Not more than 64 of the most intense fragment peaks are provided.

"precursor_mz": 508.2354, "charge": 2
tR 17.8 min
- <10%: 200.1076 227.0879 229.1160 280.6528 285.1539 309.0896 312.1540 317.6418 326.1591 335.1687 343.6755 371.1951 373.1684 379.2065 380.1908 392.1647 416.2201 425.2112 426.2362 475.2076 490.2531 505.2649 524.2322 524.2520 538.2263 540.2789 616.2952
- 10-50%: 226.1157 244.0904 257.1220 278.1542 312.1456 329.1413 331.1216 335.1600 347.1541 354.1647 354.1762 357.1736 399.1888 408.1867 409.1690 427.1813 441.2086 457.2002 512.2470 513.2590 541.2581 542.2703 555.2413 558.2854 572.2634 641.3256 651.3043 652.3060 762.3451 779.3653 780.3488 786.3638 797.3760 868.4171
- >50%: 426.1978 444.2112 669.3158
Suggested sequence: QDISPQQAE
Match probability: 99%
PTMs: none; Molecular formula: C41H66N12O18; Theoretical neutral mass: 1014.4618 Da; Measured neutral mass: 1014.456 Da
Assigned peaks: [(226.1157, "int(PQ)"), (229.1160, "int(DI)"), (244.0904, "b2"), (257.1220, "int(QQ)"), (329.1413, "y3-18"), (347.1541, "y3"), (354.1762, "int(PQQ)"), (357.1736, "b3"), (425.2112, "int(PQQA)"), (426.1978, "b4-18"), (427.1813, "b4-17"), (441.2086, "int(SPQQ)"), (444.2112, "b4"), (457.2002, "y4-18"), (475.2076, "y4"), (524.2322, "b5-17"), (541.2581, "b5"), (555.2413, "y5-17"), (572.2634, "y5"), (641.3256, "a6"), (651.3043, "b6-18"), (669.3158, "b6"), (779.3653, "b7-18"), (780.3488, "b7-17"), (797.3760, "b7"), (868.4171, "b8")]

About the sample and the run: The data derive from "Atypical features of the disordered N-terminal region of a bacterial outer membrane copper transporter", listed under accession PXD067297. The sample under study is from Caulobacter vibrioides NA1000. Recorded for this sample: strain: NA1000; medium: PYE. Proteins were proteolysed with trypsin. For these measurements the instrument was timsTOF Pro.